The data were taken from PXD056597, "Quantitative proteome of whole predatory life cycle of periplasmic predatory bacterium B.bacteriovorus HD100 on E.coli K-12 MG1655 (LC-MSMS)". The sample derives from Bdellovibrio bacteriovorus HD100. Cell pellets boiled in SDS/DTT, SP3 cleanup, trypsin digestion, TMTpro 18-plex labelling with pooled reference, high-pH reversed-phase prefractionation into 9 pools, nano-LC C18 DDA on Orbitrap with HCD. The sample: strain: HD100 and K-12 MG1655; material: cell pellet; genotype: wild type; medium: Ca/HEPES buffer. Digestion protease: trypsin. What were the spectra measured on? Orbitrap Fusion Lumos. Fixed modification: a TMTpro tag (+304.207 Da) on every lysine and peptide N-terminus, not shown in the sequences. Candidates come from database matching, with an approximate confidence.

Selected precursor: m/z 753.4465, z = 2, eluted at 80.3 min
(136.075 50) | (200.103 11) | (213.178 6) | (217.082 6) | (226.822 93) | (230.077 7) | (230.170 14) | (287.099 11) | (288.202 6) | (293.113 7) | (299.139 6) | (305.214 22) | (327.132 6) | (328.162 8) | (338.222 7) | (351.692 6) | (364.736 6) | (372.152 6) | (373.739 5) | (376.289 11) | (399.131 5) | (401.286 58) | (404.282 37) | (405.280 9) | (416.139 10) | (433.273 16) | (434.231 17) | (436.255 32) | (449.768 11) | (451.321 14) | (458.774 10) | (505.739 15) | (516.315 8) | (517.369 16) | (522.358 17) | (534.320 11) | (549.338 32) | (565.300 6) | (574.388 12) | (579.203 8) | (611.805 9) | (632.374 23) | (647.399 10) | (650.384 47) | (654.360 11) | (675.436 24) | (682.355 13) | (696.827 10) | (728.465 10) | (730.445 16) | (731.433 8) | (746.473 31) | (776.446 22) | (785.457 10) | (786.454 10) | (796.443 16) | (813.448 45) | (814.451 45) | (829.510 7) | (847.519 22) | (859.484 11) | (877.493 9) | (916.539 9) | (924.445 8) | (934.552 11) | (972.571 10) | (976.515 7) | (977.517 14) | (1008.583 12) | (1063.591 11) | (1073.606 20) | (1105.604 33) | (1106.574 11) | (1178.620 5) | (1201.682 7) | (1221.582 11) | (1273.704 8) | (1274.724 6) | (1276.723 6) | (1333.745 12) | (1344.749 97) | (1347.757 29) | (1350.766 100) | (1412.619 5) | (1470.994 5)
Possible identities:
1) QTLETLDLLR [very strong, 99%]
Chemical formula: C60[13C]7H117N15[15N]2O21
Theoretical neutral mass: 1504.8785 Da
Precursor mass error: -0.1 ppm
Share of listed intensity explained: 16%
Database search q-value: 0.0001
Measured neutral mass: 1504.878 Da
Order taken from the database: L9-R10
Peak assignments: y2 = 288.202 | y3 = 401.286 | y4 = 516.315 | y6 = 730.445 | y7 = 859.484 | y8 = 972.571 | b1 = 433.273 | b2 = 534.320 | b3 = 647.399 | b4 = 776.446 | b5 = 877.493 | b7 = 1105.604 | a1 = 405.280 | tag ion = 305.214